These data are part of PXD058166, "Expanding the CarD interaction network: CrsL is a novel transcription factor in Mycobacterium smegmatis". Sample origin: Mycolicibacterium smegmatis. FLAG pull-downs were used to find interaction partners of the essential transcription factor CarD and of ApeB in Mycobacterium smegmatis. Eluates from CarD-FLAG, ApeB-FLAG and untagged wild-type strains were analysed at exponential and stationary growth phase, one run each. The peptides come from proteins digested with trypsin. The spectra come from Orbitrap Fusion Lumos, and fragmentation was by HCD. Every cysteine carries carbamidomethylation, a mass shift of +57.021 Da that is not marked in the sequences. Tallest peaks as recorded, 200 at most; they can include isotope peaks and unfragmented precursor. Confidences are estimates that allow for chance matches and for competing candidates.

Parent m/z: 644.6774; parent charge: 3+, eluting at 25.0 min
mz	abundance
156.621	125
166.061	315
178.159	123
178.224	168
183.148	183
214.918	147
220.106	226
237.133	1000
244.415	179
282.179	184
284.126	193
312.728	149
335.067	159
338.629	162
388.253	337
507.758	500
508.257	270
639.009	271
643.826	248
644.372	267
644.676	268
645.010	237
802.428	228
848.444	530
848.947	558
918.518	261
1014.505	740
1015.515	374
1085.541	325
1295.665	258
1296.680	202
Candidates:
1. VHSQGKPIAPDADLDGLAK	fairly high
Elemental formula: C84H138N24O28
Explained intensity: 66%
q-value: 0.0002
Protein: ATP-dependent zinc metalloprotease FtsH (ftsH, I7GG40)
Position in protein: 344-362
Measured neutral mass: 1931.010 Da
Residues whose order the peaks leave open: V1-H2, S3-K6, P7-I8, P10-D11, A12-D15, G16-K19
Fragment assignments:
  237.133 b2
  282.179 internal-PIA
  388.253 y4
  507.758 y10++
  508.257 y10++ isotope
  644.676 precursor+++
  645.010 precursor+++ isotope
  802.428 y8
  848.444 y17++
  848.947 y17++ isotope
  918.518 b9
  1014.505 y10
  1015.515 y10 isotope
  1085.541 y11
  1295.665 y13